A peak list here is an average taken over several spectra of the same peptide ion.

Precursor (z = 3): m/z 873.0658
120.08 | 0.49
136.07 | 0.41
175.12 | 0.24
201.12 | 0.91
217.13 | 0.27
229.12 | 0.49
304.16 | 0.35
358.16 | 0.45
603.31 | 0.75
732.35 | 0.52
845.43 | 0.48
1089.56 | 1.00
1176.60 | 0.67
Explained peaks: y1 = 175.12; y2 = 304.16; y5 = 603.31; y6 = 732.35; y7 = 845.43; y9 = 1089.56; y10 = 1176.60; b2 = 229.12; b3 = 358.16; a2 = 201.12; F immonium = 120.08; Y immonium = 136.07
Ranking:
  DLEFTIYDDDDVSPFLEGLEER, 90%
Chemical formula: C116H169N25O44 | Matched intensity: 96% | Bond coverage: 9 of 21 | Source protein: Proteasome subunit alpha type-1 (PSMA1, P25786) | Residues whose order the peaks leave open: D1-L2, F4-V12, P14-F15, G18-E20

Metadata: Organism(s): Homo sapiens. For these spectra the fragmentation method was HCD.